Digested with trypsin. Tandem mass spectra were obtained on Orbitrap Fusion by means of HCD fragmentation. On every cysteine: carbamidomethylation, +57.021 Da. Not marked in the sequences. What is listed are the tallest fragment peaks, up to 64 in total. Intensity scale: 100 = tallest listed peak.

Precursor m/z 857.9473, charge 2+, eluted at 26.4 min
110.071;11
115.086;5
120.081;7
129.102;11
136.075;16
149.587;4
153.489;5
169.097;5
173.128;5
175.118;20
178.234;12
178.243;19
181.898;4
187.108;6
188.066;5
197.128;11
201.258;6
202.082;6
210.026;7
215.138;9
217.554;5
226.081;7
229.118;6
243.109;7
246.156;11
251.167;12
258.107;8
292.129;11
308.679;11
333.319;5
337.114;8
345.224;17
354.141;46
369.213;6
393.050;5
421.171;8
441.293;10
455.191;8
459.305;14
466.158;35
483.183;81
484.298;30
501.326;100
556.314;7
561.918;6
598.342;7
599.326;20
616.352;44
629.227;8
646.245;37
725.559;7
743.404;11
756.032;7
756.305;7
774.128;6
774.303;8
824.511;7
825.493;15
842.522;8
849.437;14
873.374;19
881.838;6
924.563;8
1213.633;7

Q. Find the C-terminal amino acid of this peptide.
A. R, that is, arginine.

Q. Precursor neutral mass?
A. The value is 1713.880 Da, the product of (m/z − 1.00728) and 2.

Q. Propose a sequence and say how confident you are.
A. (pyro)-QNQEYQVLLDVRAR
Assignment confidence: secure

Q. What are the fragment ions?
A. [(136.075, "imm(Y)"), (175.118, "y1"), (226.081, "b2"), (229.118, "int(LD)"), (243.109, "int(NQ)"), (246.156, "y2"), (258.107, "int(QE)"), (292.129, "int(YQ)"), (337.114, "b3-NH3"), (354.141, "b3"), (421.171, "int(QEY)"), (455.191, "a4"), (466.158, "b4-NH3"), (483.183, "b4"), (484.298, "y4-NH3"), (501.326, "y4"), (598.342, "y5-H2O"), (599.326, "y5-NH3"), (616.352, "y5"), (629.227, "b5-NH3"), (646.245, "b5"), (774.303, "b6"), (824.511, "y7-H2O"), (825.493, "y7-NH3"), (842.522, "y7"), (849.437, "prec-NH3^2+"), (873.374, "b7"), (924.563, "y8-NH3")]

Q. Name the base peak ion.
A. The ion observed at m/z 501.326 is y4. It represents the last 4 residues (VRAR), charge 1+.

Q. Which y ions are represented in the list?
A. y1, y2, y4, y5 and y7.

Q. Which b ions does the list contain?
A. b2, b3, b4, b5, b6 and b7.

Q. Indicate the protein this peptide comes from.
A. Keratin, type I cuticular Ha1 (KRT31, Q15323), residues 335 to 348 (shared; other genes: 5).